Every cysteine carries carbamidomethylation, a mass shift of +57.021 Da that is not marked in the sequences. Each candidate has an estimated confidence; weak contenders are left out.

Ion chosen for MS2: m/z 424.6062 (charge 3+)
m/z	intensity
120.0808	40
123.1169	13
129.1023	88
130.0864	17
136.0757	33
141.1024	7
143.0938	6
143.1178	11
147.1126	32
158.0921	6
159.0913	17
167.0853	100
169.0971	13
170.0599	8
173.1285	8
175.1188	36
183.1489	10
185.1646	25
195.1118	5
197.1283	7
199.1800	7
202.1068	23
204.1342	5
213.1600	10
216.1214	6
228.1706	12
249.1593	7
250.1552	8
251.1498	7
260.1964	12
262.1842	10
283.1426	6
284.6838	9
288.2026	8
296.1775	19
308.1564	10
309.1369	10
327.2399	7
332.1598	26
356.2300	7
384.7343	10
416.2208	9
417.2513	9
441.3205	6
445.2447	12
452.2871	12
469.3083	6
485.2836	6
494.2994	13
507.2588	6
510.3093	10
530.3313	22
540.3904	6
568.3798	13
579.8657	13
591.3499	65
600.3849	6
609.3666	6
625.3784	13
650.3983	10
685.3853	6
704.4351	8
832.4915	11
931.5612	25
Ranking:
1) IVKVQLPAYLK (confidence 0.99)
Molecular formula: C62H106N14O14
Calculated monoisotopic mass: 1270.8013 Da
Error: -3.6 ppm
Intensity explained: 47%
Species: Homo sapiens
Measured neutral mass: 1270.797 Da
Order not fixed by the main ion series: A8-Y9
Interpreted peaks: 129.1023 y1-H2O; 130.0864 y1-NH3; 136.0757 imm(Y); 147.1126 y1; 185.1646 a2; 213.1600 b2; 260.1964 y2; 296.1775 y5^2; 327.2399 internal VKV; 332.1598 internal PAY; 356.2300 internal KVQ; 445.2447 internal LPAY; 494.2994 y4; 530.3313 y9^2; 540.3904 a5; 568.3798 b5; 579.8657 y10^2; 591.3499 y5; 704.4351 y6; 832.4915 y7; 931.5612 y8

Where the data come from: Taxon: Homo sapiens. Enzyme used for proteolysis: trypsin. Peptides were fragmented with HCD and the spectra were recorded on Orbitrap Fusion Lumos.